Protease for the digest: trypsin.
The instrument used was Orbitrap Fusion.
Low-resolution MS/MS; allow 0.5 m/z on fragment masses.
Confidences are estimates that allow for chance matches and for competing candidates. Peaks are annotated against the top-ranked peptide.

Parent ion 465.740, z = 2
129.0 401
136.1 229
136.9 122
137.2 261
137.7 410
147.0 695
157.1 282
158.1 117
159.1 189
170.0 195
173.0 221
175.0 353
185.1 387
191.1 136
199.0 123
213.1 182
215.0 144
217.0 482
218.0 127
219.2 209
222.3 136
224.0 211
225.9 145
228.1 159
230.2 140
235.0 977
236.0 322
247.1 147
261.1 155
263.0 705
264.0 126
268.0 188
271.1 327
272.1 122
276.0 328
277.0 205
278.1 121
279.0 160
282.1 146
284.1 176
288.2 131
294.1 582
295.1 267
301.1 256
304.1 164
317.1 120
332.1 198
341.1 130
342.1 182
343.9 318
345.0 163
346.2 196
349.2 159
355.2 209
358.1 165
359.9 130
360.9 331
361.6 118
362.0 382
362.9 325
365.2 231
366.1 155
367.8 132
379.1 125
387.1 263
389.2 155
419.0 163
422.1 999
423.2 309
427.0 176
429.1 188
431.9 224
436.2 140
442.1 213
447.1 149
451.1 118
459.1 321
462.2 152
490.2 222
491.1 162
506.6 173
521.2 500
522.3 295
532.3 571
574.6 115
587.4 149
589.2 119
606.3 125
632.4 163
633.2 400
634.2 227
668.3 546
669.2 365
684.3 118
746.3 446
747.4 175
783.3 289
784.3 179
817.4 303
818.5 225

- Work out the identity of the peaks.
  129.0 -> y1-H2O; 147.0 -> y1; 235.0 -> a2; 263.0 -> b2; 294.1 -> y2; 365.2 -> y3; 422.1 -> y4; 423.2 -> y4 iso1; 521.2 -> y5; 668.3 -> y6; 783.3 -> y7

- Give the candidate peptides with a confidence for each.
  FDFVGAFK
Match confidence: confident, 99%
Other possibilities: none in contention